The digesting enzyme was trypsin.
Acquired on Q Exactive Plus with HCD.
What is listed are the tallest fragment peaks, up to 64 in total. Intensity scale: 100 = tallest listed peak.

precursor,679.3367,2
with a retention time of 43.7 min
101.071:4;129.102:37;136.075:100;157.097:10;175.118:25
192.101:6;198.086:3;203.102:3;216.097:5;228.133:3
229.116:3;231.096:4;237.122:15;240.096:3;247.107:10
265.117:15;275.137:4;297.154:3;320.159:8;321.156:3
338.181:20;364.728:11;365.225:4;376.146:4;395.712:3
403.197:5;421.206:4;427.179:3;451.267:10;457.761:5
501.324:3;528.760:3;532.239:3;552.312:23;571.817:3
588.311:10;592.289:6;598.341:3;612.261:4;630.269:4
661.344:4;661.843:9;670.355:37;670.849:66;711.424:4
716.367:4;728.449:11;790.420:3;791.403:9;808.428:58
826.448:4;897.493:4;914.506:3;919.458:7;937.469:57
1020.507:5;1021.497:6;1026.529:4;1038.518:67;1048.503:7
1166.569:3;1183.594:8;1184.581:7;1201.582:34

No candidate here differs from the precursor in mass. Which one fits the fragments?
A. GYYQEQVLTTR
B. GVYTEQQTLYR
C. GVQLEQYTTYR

Choice B (GVYTEQQTLYR). For the b and y ions, the match counts are 1 for A, 11 for B and 6 for C.

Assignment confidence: confident
Peak labels: 175.118: y1, 338.181: y2, 451.267: y3, 552.312: y4, 808.428: y6, 937.469: y7, 1038.518: y8, 1201.582: y9, 157.097: b2, 320.159: b3, 421.206: b4, 321.156: y2-NH3, 790.420: y6-H2O, 791.403: y6-NH3, 395.712: y6-H2O++, 919.458: y7-H2O, 1021.497: y8-NH3, 592.289: y9-H2O++, 403.197: b4-H2O, 532.239: b5-H2O, 129.102: a2, 203.102: int(TE-CO), 231.096: int(TE), 237.122: int(YT-CO), 247.107: int(YT-H2O), 265.117: int(YT), 101.071: immonium Q, 136.075: immonium Y